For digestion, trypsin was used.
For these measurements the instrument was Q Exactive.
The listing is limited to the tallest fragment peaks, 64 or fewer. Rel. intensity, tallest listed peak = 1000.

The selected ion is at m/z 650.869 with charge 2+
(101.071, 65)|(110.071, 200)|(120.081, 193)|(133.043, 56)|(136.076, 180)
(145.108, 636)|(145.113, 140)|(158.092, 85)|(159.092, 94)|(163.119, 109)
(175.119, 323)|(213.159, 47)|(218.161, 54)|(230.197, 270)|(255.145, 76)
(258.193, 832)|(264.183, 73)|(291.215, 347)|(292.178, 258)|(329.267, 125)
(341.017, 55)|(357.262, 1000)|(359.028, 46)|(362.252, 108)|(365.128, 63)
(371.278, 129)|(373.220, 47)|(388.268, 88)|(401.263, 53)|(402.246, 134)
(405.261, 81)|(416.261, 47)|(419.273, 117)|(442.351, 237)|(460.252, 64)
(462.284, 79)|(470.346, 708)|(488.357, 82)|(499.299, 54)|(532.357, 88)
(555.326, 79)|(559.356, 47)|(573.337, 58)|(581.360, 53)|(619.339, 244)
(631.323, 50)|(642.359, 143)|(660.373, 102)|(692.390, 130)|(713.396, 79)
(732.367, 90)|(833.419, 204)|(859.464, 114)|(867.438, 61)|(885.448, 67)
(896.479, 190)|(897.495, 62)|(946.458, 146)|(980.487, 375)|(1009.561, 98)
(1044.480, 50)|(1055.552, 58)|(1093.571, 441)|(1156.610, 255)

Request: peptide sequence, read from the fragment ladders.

The precursor is at m/z 650.869, its charge is 2+, and its neutral mass is 1299.723 Da.

Starting from water plus a proton (19.018), the y series reads from the C-terminus:
y1 291.215: +272.197 = K(+144.10)
y2 419.273: +128.058 = Q
y3 532.357: +113.084 = L/I
y4 692.390: +160.033 = C(+57.02)
y6 896.479: +204.089 = maybe F + G; order not shown
y7 1009.561: +113.082 = L/I
MH+ minus the last y ion: 291.17 = F with the terminal +144.10

The b ladder begins at 1.007 (a proton) and is read from the N-terminus:
b1 292.178: +291.171 = F with the terminal +144.10
b2 405.261: +113.083 = L/I
b3 462.284: +57.023 = G

Given the precursor mass, the b ion at 462.284 and the y ion at 692.390 break bonds that are 147.06 apart: F

We match the spectrum to (itraq4)-FIGFC(cam)IQK(itraq4), calculated mass 1299.725 Da. The steps do not tell L from I, so the letters chosen there are not shown by the ladders.

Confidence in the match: high
Labelled peaks: cleaved tag at 145.11 | y1 at 291.22 | b1 at 292.18 | F immonium at 120.08 | y6 at 896.48 | parent-NH3++ at 642.36 | y2-NH3 at 402.25 | y4 at 692.39 | y2 at 419.27 | y7 at 1009.56 | y3 at 532.36 | b2 at 405.26 | b3 at 462.28 | a1 at 264.18 | Q immonium at 101.07 | C(cam) immonium at 133.04 | y2-H2O at 401.26